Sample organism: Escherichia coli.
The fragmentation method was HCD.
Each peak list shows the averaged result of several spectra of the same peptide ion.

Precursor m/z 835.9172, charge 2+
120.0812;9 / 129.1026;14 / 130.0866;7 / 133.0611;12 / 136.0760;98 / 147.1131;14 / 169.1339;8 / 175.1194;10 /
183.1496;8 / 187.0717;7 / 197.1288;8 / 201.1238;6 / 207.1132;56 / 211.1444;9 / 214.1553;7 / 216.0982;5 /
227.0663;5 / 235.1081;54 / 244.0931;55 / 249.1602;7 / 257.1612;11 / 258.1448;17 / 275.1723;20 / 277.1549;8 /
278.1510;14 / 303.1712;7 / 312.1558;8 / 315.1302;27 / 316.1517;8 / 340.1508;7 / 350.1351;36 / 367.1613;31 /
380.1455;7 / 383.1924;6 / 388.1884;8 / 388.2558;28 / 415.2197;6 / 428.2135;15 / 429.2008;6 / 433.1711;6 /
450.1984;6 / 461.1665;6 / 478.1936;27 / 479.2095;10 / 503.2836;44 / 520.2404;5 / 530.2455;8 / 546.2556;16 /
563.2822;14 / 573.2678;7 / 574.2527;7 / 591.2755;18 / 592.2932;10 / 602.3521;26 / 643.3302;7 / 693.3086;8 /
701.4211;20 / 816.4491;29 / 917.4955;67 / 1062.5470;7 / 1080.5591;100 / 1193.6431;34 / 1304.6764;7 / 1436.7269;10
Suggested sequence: YADQLYTDVVDLQK
Confidence: 0.99
Next best: none found
Formula: C75H115N17O26; Monoisotopic mass: 1669.8199 Da; Bonds covered: 12 of 13; Order not fixed by the main ion series: Y1-A2
Assignments:
129.1026 → y1-H2O+
130.0866 → y1-NH3+
136.0760 → Imm-Y
147.1131 → y1+
187.0717 → int AD
207.1132 → a2+
216.0982 → int DQ-CO
235.1081 → b2+
244.0931 → int DQ
249.1602 → int LY-CO
257.1612 → y2-H2O+
258.1448 → y2-NH3+
275.1723 → y2+
277.1549 → int LY
315.1302 → int ADQ
316.1517 → int TDV
350.1351 → b3+
380.1455 → int YTD
388.2558 → y3+
415.2197 → int TDVV
428.2135 → int ADQL
429.2008 → int DVVD
450.1984 → a4+
461.1665 → b4-NH3+
478.1936 → b4+
479.2095 → int YTDV
503.2836 → y4+
520.2404 → int DQLY
563.2822 → a5+
573.2678 → b5-H2O+
574.2527 → b5-NH3+
591.2755 → b5+
602.3521 → y5+
701.4211 → y6+
816.4491 → y7+
917.4955 → y8+
1062.5470 → y9-H2O+
1080.5591 → y9+
1193.6431 → y10+
1304.6764 → y11-NH3+
1436.7269 → y12+